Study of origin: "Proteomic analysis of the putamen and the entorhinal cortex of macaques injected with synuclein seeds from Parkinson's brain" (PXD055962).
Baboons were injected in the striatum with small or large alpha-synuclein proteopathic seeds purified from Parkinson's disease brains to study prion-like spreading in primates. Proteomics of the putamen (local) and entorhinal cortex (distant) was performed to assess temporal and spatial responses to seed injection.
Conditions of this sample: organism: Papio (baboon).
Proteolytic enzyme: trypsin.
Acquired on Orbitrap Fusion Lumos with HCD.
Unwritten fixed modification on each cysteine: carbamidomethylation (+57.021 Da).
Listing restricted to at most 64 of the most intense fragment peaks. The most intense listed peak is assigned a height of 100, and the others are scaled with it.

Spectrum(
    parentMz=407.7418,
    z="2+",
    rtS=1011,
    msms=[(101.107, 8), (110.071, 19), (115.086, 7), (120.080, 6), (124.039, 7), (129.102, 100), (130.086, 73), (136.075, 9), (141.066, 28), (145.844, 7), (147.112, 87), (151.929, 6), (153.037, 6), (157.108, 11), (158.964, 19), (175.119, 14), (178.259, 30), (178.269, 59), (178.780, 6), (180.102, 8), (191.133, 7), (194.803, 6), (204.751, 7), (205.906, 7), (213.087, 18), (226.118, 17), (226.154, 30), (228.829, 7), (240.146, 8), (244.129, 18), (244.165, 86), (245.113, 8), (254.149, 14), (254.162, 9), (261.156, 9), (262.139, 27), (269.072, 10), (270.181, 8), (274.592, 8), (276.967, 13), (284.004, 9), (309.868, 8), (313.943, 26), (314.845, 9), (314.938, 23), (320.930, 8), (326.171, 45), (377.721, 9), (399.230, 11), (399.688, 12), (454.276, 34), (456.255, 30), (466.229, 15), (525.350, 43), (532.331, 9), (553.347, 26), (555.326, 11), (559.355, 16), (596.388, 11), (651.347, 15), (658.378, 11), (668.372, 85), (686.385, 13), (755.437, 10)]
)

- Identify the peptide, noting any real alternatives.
  1. RPLSVDK: confident, 98%

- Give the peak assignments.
  101.11 [imm. K] | 129.10 [y1-18] | 130.09 [y1-17] | 147.11 [y1] | 244.13 [y2-18] | 245.11 [y2-17] | 254.16 [b2] | 262.14 [y2] | 326.17 [b6-17^2] | 399.23 [precursor-17^2] | 454.28 [b4] | 525.35 [a5] | 553.35 [b5] | 651.35 [b6-17] | 658.38 [y6] | 668.37 [b6]

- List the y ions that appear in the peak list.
  y1, y2 and y6.